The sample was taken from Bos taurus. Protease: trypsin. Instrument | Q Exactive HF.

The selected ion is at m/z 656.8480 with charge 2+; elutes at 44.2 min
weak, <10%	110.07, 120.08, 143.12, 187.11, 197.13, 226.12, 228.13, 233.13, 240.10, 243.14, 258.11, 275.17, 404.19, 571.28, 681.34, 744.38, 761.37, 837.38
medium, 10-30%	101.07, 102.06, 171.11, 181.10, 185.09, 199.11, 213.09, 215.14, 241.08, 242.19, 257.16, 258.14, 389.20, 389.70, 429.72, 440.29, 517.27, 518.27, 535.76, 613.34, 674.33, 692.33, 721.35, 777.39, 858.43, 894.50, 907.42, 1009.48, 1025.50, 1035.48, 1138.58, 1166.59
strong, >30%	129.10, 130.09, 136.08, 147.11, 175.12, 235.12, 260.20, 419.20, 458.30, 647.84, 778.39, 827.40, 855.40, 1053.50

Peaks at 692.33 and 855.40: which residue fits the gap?
gap=163.07; residue=tyrosine (Y); residue mass=163.06

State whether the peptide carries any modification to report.
Negative.

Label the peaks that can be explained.
m/z 855.40: b7
m/z 147.11: y1
m/z 129.10: y1-H2O
m/z 136.08: immonium Y
m/z 1053.50: b9
m/z 458.30: y4
m/z 260.20: y2
m/z 130.09: y1-NH3
m/z 647.84: precursor-H2O++
m/z 419.20: b3
m/z 827.40: a7
m/z 692.33: b6
m/z 181.10: internal PT-H2O
m/z 1166.59: b10
m/z 1035.48: b9-H2O
m/z 440.29: y4-H2O
m/z 518.27: b4
m/z 674.33: b6-H2O
m/z 1138.58: y10-H2O
m/z 389.70: y7-NH3++
m/z 199.11: internal PT
m/z 1025.50: a9
m/z 171.11: internal PT-CO
m/z 215.14: internal TL
m/z 242.19: y2-H2O
m/z 837.38: b7-H2O
m/z 120.08: immonium F
m/z 197.13: internal TL-H2O
m/z 187.11: internal VS

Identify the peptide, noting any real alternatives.
RFDVSSYPTLK
Certainty: 99%

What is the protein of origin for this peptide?
Protein disulfide-isomerase A4 (PDIA4, Q29RV1), residues 245 to 255.

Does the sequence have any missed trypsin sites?
Count: 1. Location: after R1.

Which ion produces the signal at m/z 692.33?
m/z 692.33 is identified as b6, representing the first 6 residues (RFDVSS), charge 1+.

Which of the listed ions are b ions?
b3, b4, b6, b7, b9 and b10.